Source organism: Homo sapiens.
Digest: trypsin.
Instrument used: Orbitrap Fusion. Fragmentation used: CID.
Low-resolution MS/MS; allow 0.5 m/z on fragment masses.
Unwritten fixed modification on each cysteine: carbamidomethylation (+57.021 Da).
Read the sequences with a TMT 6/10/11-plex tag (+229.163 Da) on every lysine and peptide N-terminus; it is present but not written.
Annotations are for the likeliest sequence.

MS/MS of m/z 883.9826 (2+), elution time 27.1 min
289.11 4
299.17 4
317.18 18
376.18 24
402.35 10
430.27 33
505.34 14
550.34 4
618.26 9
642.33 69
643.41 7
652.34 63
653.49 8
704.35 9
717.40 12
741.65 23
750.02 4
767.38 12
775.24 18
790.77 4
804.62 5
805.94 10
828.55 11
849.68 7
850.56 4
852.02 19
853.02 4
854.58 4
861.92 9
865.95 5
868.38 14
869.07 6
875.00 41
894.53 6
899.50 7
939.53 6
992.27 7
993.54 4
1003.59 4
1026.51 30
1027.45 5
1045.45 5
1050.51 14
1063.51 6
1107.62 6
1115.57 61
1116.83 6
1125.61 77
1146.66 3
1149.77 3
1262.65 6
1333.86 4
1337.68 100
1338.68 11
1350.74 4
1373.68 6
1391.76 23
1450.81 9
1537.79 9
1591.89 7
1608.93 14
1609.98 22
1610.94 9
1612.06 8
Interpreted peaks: y1 (376.18), y2 (505.34), y3 (652.34), y4 (767.38), y5 (868.38), y6 (939.53), y7 (1026.51), y8 (1125.61), y10 (1337.68), y11 (1450.81), b1 (317.18), b2 (430.27), b4 (642.33), b6 (828.55), b7 (899.50), b9 (1115.57), b10 (1262.65), b11 (1391.76), y8-18 (1107.62), b11-18 (1373.68), a1 (289.11), a2 (402.35), precursor-18^2 (875.00), b4 isotope (643.41), y3 isotope (653.49), y7 isotope (1027.45), y10 isotope (1338.68)
Best hit: SLPDVSATDFEK [very high, 99%]
Modifications: only the fixed ones | Molecular formula: C73[13C]8H129N15[15N]2O26 | Calculated monoisotopic mass: 1765.9504 Da | Source protein: Ketohexokinase (KHK, P50053) | Location: 116-127 | Neutral mass: 1765.951 Da | Order taken from the database: P3-D4